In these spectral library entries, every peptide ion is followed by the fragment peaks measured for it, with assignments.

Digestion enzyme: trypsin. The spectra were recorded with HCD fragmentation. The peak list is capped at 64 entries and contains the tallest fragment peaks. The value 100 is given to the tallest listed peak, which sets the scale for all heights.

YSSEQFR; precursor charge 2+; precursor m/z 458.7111
- 70.066: 2
- 72.081: 1
- 84.045: 2 immonium E-H2O
- 84.081: 5
- 86.097: 5
- 91.054: 3
- 101.071: 4 immonium Q
- 102.055: 2 immonium E
- 112.087: 1 immonium R-NH3
- 119.049: 5
- 120.081: 2 immonium F
- 129.102: 3
- 130.086: 1
- 136.075: 100 immonium Y
- 147.044: 2
- 147.076: 1
- 147.113: 1
- 158.092: 4 y1-NH3
- 175.086: 2
- 175.119: 9 y1
- 178.086: 11
- 189.087: 1 internal-SE-CO
- 205.097: 1
- 217.082: 2 internal-SE
- 223.107: 18 a2
- 225.043: 1
- 233.091: 3 b2-H2O
- 240.097: 1 internal-EQ-H2O
- 251.102: 3 b2
- 258.105: 1 internal-EQ
- 305.160: 3 y2-NH3
- 322.187: 4 y2
- 345.139: 2 internal-SEQ
- 415.209: 1
- 416.193: 1
- 433.219: 2 y3-NH3
- 450.245: 7 y3
- 561.277: 1 y4-H2O
- 579.288: 4 y4
- 666.319: 18 y5
- 717.329: 2
- 735.340: 2 y6-H2O
- 736.333: 1
- 753.350: 18 y6
Chance of being right: 99%

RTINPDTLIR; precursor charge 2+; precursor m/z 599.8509
- 84.045: 5
- 86.097: 72 immonium L/I
- 100.112: 8
- 102.092: 10
- 110.072: 9
- 112.087: 19 immonium R-NH3
- 115.087: 9
- 116.071: 7
- 120.081: 5
- 136.076: 5
- 140.081: 7
- 155.081: 6
- 156.113: 8
- 157.108: 17 y1-H2O
- 158.092: 17 y1-NH3
- 171.113: 5
- 175.119: 100 y1
- 187.108: 21
- 187.144: 7 internal-TI-CO
- 199.108: 5
- 213.087: 5 internal-PD
- 213.135: 17
- 215.139: 9 internal-TI
- 230.077: 7
- 230.113: 5
- 241.130: 10 b2-NH3
- 271.176: 18 y2-NH3
- 288.203: 7 y2
- 371.240: 5 b3
- 399.710: 7 b7 2+
- 402.245: 6
- 419.677: 6
- 468.253: 7 b4-NH3
- 485.285: 17 b4
- 502.334: 74 y4
- 569.324: 6
- 577.836: 18
- 582.333: 7 b5
- 587.252: 6
- 590.845: 16 prec-H2O 2+
- 591.336: 68 prec-NH3 2+
- 625.377: 8
- 631.352: 14
- 680.335: 14 b6-NH3
- 697.363: 62 b6
- 701.300: 16
- 714.413: 17 y6
- 730.419: 7
- 743.440: 5
- 780.402: 9 b7-H2O
- 781.387: 7 b7-NH3
- 787.445: 5
- 798.412: 23 b7
- 828.462: 10 y7
- 855.378: 7
- 883.499: 14 a8
- 894.464: 6 b8-NH3
- 911.493: 21 b8
- 941.542: 12 y8
- 985.405: 5
- 996.585: 18 a9
- 1024.578: 10 b9
- 1042.591: 17 y9
- 1139.650: 5
Chance of being right: 99%

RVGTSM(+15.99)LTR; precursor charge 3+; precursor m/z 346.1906
- 72.082: 31 immonium V
- 74.061: 36 immonium T
- 84.045: 9
- 84.081: 22
- 86.097: 100 immonium L/I
- 88.040: 9
- 92.294: 4
- 92.301: 6
- 98.985: 9
- 102.092: 5
- 110.072: 10
- 112.087: 11 immonium R-NH3
- 115.087: 5
- 116.071: 5
- 120.081: 20
- 127.050: 5
- 129.103: 45
- 136.076: 12
- 147.113: 6
- 153.066: 7
- 158.093: 9 y1-NH3
- 169.134: 5
- 174.992: 8
- 175.119: 38 y1
- 184.624: 3
- 199.108: 13
- 209.092: 6
- 226.119: 9
- 227.103: 8
- 228.140: 3
- 228.182: 3 a2
- 233.132: 11
- 236.648: 8
- 246.134: 6
- 256.178: 7 b2
- 271.157: 11
- 272.172: 5
- 276.167: 34 y2
- 280.163: 5
- 298.140: 6
- 307.685: 14
- 312.851: 10
- 313.200: 17 b3
- 318.855: 13
- 324.858: 17 prec-CH4SO 3+
- 362.179: 5
- 370.222: 3
- 386.251: 6 a4
- 389.252: 39 y3
- 396.236: 16 b4-H2O
- 399.235: 21
- 402.283: 6
- 413.163: 10
- 414.245: 12 b4
- 455.265: 6
- 465.259: 6
- 472.288: 10 y4-CH4SO
- 473.285: 10 a5
- 483.268: 25 b5-H2O
- 486.264: 6
- 501.280: 15 b5
- 517.310: 5
- 536.286: 5 y4
- 614.361: 24
Chance of being right: 99%

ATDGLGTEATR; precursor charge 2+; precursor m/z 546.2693
- 82.066: 3
- 83.061: 21
- 84.045: 37 immonium E-H2O
- 84.081: 27
- 86.097: 100 immonium L/I
- 88.040: 4 immonium D
- 89.072: 4
- 92.327: 4
- 100.076: 55
- 101.071: 16
- 102.055: 11 immonium E
- 104.053: 8
- 110.061: 21
- 110.072: 14
- 112.088: 3 immonium R-NH3
- 112.113: 8
- 115.087: 10
- 120.081: 27
- 127.087: 24
- 129.066: 11
- 129.103: 17
- 136.076: 9
- 141.066: 10 internal-GT-H2O
- 143.118: 13 internal-GL-CO
- 145.061: 3 internal-DG-CO
- 145.097: 66 a2
- 155.081: 39 b2-H2O
- 158.093: 11 y1-NH3
- 159.077: 9 internal-GT
- 171.076: 7
- 171.113: 12 internal-GL
- 173.056: 10 internal-DG
- 173.092: 42 b2
- 175.119: 42 y1
- 189.087: 8 internal-TD-CO
- 191.117: 5
- 199.071: 9 internal-TD-H2O
- 201.087: 4 internal-EA
- 213.160: 9
- 217.083: 15 internal-TD
- 219.112: 4
- 241.155: 10
- 244.093: 3
- 256.093: 7 internal-TDG-H2O
- 258.072: 7
- 259.140: 7 y2-NH3
- 270.108: 15 b3-H2O
- 274.103: 21 internal-TDG
- 276.168: 3 y2
- 286.140: 4 internal-DGL
- 341.182: 8
- 345.141: 10 b4
- 347.204: 18 y3
- 359.193: 3
- 430.231: 3
- 476.246: 8 y4
- 555.242: 3
- 577.296: 12 y5
- 616.305: 10 b7
- 617.294: 4 y6-NH3
- 634.316: 81 y6
- 747.393: 6 y7
- 804.420: 31 y8
- 919.445: 18 y9
Chance of being right: 99%